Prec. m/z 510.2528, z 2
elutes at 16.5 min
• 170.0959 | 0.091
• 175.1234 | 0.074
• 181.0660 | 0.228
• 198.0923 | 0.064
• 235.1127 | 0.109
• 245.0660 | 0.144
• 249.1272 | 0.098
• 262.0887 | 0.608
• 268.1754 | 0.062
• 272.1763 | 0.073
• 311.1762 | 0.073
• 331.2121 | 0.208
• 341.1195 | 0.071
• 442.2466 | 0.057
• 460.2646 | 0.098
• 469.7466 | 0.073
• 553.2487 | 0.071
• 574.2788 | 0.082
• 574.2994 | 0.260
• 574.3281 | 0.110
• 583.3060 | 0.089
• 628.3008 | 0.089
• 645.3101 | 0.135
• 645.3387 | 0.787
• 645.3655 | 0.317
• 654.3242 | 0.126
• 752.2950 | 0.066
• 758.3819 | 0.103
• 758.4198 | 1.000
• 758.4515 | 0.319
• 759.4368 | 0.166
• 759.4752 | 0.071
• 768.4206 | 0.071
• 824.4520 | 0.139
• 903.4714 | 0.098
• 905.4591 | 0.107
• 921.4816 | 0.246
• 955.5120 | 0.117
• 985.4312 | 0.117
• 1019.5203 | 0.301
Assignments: y1 = 175.12, b2-CH4SO = 198.09, b2 = 262.09, b3-CH4SO = 311.18, y3 = 331.21, y4-H2O = 442.25, y5 = 574.30, y6 = 645.34, y7 = 758.42, y8 = 905.46
Possible sequences:
1. NM(+15.99)LANEGVR (confidence 99%)
PTMs: oxidation on M2
Calculated mass: 1018.4866 Da
Matched intensity: 45%
Measured neutral mass: 1018.491 Da

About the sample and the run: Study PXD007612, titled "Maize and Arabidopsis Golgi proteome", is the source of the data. The study's record names Arabidopsis thaliana and Zea mays. Digestion: trypsin. Instrument for these spectra: TripleTOF 5600.